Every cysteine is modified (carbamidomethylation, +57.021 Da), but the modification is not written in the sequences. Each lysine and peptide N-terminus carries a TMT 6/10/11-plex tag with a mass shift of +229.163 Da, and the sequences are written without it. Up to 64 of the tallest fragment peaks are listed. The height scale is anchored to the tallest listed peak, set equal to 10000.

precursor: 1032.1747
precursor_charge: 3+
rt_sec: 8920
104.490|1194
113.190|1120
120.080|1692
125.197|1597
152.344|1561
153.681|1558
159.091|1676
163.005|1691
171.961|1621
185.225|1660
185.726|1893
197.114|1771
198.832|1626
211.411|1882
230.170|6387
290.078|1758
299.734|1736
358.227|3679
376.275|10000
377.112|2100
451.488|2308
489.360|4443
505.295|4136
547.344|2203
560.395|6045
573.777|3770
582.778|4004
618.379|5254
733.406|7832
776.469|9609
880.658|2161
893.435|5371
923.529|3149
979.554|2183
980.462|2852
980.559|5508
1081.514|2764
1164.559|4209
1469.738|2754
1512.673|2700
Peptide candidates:
  QFLDCSTTQSDLSLCEGFSEALK, 0.99
Formula: C127[13C]8H214N30[15N]2O46S2 | Calculated monoisotopic mass: 3093.5040 Da | Explained intensity: 69% | Bond coverage: 15 of 22 | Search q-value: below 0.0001 | From protein: Coiled-coil-helix-coiled-coil-helix domain containing 10 (CHCHD10, A0ABI8AFX8) | Precursor neutral mass: 3093.502 Da | Order taken from the database: T8-D11, S13-E16, S19-E20
Peak labels: 376.275 [y1+] | 489.360 [y2+] | 560.395 [y3+] | 776.469 [y5+] | 923.529 [y6+] | 980.559 [y7+] | 1469.738 [y11+] | 358.227 [b1+] | 505.295 [b2+] | 618.379 [b3+] | 733.406 [b4+] | 893.435 [b5+] | 980.462 [b6+] | 1081.514 [b7+] | 1512.673 [b11+] | 1164.559 [b8-H2O+] | 290.078 [internal CE] | 120.080 [immonium F] | 230.170 [cleaved tag]

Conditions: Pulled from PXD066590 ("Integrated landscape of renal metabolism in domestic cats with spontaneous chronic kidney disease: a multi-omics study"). Taxon: Felis catus. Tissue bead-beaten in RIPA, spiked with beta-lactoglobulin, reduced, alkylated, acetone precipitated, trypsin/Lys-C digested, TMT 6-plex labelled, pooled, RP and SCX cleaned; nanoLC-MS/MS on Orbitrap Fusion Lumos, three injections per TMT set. Experimental condition: material: kidney cortex. Peptides were generated by digestion with trypsin. The instrument used was Orbitrap Fusion Lumos.